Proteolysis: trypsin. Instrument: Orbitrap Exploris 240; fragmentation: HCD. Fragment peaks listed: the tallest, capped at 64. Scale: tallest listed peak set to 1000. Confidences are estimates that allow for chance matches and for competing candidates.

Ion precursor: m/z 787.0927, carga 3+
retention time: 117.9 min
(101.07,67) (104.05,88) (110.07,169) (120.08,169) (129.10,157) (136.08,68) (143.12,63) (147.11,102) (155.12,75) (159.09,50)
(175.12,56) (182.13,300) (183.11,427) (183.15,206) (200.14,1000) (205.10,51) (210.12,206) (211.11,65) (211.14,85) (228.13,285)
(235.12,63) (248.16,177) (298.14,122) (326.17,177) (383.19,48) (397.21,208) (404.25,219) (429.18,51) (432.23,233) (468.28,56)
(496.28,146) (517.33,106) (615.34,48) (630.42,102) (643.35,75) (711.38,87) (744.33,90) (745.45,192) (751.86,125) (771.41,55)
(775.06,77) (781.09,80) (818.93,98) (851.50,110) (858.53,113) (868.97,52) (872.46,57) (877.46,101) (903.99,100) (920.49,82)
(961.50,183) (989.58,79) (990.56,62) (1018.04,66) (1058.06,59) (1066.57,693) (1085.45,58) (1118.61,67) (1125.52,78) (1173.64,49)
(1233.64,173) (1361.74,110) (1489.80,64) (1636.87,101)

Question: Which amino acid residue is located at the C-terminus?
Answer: Residue: lysine (K).

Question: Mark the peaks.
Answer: [(101.07, "a1"), (104.05, "Imm-M"), (120.08, "Imm-F"), (129.10, "y1-H2O"), (147.11, "y1"), (200.14, "a2"), (210.12, "b2-H2O"), (211.11, "b2-NH3"), (228.13, "b2"), (248.16, "y2"), (383.19, "internal PVDA"), (404.25, "y4"), (496.28, "internal PVDAI"), (517.33, "y5"), (630.42, "y6"), (643.35, "internal PVDAIF"), (711.38, "y19+++"), (745.45, "y7"), (781.09, "precursor-H2O+++"), (818.93, "y14++"), (858.53, "y8"), (989.58, "y9"), (1018.04, "y18++"), (1058.06, "y19-NH3++"), (1066.57, "y19++"), (1118.61, "y10"), (1233.64, "y11"), (1361.74, "y12"), (1489.80, "y13"), (1636.87, "y14")]

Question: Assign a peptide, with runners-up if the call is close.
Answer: QVPVDAIFQKDEMIDIIGVTK
Chance of being right: 0.99